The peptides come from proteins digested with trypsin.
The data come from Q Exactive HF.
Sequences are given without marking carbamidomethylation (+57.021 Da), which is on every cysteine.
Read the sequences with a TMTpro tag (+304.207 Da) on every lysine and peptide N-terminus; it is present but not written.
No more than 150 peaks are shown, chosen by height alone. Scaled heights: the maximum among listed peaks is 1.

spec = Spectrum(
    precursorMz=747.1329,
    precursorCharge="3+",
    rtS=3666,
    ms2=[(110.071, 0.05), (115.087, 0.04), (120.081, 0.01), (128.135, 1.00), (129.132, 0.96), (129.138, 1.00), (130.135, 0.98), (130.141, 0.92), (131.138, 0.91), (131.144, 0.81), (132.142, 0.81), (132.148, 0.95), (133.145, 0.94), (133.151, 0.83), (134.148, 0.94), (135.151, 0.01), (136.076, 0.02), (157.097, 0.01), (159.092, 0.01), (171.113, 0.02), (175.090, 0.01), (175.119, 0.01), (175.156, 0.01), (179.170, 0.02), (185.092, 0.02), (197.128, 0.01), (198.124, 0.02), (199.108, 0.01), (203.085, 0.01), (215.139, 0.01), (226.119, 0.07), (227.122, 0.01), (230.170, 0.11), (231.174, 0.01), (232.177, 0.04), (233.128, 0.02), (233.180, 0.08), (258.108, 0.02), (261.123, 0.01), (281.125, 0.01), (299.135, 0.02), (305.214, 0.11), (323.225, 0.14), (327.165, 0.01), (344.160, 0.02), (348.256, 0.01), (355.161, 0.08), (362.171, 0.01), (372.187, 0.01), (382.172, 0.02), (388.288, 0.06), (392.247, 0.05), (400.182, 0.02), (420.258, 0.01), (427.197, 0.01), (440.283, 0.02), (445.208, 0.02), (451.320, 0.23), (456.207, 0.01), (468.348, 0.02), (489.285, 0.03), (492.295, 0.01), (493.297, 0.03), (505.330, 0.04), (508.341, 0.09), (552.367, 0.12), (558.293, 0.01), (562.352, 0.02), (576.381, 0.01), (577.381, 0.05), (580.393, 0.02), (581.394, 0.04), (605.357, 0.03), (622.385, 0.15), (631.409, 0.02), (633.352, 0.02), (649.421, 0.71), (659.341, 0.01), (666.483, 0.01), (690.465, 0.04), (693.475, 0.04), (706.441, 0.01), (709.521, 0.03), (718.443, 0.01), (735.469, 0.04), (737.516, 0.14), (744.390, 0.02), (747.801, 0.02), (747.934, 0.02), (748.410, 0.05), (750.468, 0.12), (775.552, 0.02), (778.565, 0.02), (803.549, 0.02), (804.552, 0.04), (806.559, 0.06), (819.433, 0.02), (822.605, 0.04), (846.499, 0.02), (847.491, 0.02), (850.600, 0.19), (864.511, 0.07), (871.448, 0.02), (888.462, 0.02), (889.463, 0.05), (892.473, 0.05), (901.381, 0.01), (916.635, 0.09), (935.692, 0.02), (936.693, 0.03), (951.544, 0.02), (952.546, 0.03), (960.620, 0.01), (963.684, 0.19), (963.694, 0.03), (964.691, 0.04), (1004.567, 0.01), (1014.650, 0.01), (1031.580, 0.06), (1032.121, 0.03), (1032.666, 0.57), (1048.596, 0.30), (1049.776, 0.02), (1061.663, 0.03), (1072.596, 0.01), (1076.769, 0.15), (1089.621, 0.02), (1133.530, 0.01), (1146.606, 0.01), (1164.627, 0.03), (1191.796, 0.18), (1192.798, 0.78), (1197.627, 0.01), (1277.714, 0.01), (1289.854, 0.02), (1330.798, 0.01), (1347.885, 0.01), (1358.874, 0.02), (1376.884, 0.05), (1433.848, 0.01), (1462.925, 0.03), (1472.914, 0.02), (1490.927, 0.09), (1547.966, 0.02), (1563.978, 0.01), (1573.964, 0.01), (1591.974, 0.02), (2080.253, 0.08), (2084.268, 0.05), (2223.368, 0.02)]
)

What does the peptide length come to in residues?
12 amino acid residues.

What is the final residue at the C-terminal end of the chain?
Lysine, i.e. K.

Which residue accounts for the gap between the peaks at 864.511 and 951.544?
The interval measures 87.033 and matches serine (S), residue mass 87.032.

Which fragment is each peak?
451.320 y1 +K
552.367 y2 +T
649.421 y3 +P
750.468 y4 +T
864.511 y5 +N
951.544 y6 +S
1048.596 y7 +P
737.516 b1 +K
850.600 b2 +L
963.684 b3 +L
1076.769 b4 +L
1191.796 b5 +D
631.409 y3-H2O
846.499 y5-H2O
847.491 y5-NH3
1146.606 y8-NH3
709.521 a1
822.605 a2
935.692 a3
281.125 internal PSN-H2O
299.135 internal PSN
400.182 internal PSNT
305.214 tag ion
128.135 reporter
129.132 reporter
129.138 reporter
130.135 reporter
130.141 reporter
131.138 reporter
131.144 reporter
132.142 reporter
132.148 reporter
133.145 reporter
133.151 reporter
134.148 reporter
135.151 reporter
964.691 b3 M+1

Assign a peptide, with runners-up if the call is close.
KLLLDPSNTPTK
Match probability: 0.99
Other contenders: none

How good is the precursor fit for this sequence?
m/z (calc) = 747.1329; error = 0.0 ppm.